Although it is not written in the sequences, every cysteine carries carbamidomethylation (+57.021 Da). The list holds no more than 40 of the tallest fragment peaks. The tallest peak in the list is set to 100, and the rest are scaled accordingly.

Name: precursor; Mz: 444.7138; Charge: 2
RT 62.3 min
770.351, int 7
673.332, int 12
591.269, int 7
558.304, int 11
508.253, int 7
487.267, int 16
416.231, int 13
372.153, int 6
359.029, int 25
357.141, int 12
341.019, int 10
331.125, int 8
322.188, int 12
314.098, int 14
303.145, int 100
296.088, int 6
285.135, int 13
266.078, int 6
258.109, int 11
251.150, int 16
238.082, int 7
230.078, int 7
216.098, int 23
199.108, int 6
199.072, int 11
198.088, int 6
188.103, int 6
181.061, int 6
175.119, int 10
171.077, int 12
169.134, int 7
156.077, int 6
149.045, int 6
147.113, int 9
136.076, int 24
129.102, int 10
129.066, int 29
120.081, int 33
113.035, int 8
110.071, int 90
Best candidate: TNDAAIHF, 99%
Modified residues: none
Formula: C39H57N11O13
Calculated monoisotopic mass: 887.4137 Da
Error: -0.8 ppm
Explained intensity: 66%
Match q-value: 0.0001
Explained peaks:
770.351, int 7 [y7-NH3]
673.332, int 12 [y6]
591.269, int 7 [none]
558.304, int 11 [y5]
508.253, int 7 [none]
487.267, int 16 [y4]
416.231, int 13 [y3]
372.153, int 6 [int(NDAA)]
359.029, int 25 [none]
357.141, int 12 [none]
341.019, int 10 [none]
331.125, int 8 [b3]
322.188, int 12 [int(AIH)]
314.098, int 14 [b3-NH3]
303.145, int 100 [y2]
296.088, int 6 [none]
285.135, int 13 [y2-H2O]
266.078, int 6 [none]
258.109, int 11 [int(DAA)]
251.150, int 16 [int(IH)]
238.082, int 7 [none]
230.078, int 7 [int(ND)]
216.098, int 23 [b2]
199.108, int 6 [none]
199.072, int 11 [b2-NH3]
198.088, int 6 [b2-H2O]
188.103, int 6 [a2]
181.061, int 6 [none]
175.119, int 10 [none]
171.077, int 12 [none]
169.134, int 7 [none]
156.077, int 6 [none]
149.045, int 6 [none]
147.113, int 9 [none]
136.076, int 24 [none]
129.102, int 10 [none]
129.066, int 29 [none]
120.081, int 33 [immonium F]
113.035, int 8 [none]
110.071, int 90 [immonium H]

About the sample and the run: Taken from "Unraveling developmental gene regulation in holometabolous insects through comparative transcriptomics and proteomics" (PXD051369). Sample from Bombyx mori. Recorded for this sample: material: whole animal; time: egg, freshly laid (white); stage: egg. Proteolysis: trypsin. Recorded with HCD fragmentation (instrument: Orbitrap Exploris 480).